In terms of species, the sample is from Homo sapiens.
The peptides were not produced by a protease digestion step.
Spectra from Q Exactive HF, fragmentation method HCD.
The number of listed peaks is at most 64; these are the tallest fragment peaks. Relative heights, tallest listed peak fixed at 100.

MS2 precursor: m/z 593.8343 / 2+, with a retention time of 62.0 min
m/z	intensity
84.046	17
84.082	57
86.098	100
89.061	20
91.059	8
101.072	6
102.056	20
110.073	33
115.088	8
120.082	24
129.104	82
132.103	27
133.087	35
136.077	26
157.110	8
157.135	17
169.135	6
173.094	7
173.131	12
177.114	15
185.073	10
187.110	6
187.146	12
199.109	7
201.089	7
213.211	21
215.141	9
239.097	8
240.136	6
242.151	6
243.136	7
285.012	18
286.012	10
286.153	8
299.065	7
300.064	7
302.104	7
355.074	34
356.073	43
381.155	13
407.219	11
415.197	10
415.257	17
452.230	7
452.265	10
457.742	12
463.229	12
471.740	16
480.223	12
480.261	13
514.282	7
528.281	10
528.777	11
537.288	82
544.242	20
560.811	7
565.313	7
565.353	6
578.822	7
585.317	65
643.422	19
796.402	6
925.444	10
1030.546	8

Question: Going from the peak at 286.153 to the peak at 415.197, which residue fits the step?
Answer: The separation is 129.044, consistent with glutamate (E) at residue mass 129.043.

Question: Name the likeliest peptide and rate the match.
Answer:
1. REEELREIL (high, 99%)

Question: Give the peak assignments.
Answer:
Imm-E-H2O	84.046
Imm-L/I	86.098
Imm-E	102.056
y(1)	132.103
b(2)	286.153
b(6)++	407.219
b(3)	415.197
b(7)-NH3++	463.229
b(7)++	471.740
b(8)++	528.281
b(8)++ M+1	528.777
b(4)	544.242
prec-NH3++	585.317
y(5)	643.422
b(6)-NH3	796.402
b(7)-NH3	925.444
y(8)	1030.546